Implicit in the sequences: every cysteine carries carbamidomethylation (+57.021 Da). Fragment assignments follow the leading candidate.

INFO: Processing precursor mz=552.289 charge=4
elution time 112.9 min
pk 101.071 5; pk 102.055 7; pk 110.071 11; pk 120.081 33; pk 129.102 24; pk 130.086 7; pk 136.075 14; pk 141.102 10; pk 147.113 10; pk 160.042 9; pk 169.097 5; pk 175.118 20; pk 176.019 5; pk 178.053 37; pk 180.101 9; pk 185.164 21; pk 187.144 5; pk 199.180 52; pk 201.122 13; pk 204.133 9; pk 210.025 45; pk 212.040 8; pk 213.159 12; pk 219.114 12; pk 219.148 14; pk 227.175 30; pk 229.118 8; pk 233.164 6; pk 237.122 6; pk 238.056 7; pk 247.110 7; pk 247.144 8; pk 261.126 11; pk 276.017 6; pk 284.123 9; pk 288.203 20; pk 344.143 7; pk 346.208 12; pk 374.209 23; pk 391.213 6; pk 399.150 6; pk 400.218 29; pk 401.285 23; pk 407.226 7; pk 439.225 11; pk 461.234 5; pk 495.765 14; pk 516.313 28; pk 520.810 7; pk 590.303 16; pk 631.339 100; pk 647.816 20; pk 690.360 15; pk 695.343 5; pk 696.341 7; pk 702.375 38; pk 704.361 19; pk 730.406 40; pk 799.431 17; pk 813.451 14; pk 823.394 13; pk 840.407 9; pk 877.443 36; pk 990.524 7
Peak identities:
ion	m/z
y1 +R	175.118
y2 +L	288.203
y3 +I	401.285
y4 +D	516.313
y5 +D	631.339
y6 +A	702.375
y7 +P	799.431
y7^2	400.218
b2 +LV	213.159
b7	823.394
b10^2 +KVE	590.303
b11^2 +D	647.816
b12^2 +L	704.361
y7-H2O^2	391.213
a2	185.164
int. PAD	284.123
int. VED	344.143
int. PADD	399.150
imm Q	101.071
imm E	102.055
imm H	110.071
Leading candidate: LVEHSEQKVEDLPADDILR
P(correct): 99%
Next best: none close
PTMs: none; Monoisotopic mass: 2205.1277 Da; Matched intensity: 41%; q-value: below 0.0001; Observed mass: 2205.127 Da

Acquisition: Organisms in this study: Homo sapiens and Mus musculus. The sample: material: iPSC-derived cardiomyocytes; time: day 105 of differentiation; extract: mitochondria-enriched protein extract. Digestion enzyme: trypsin. The peptides were measured on Q Exactive.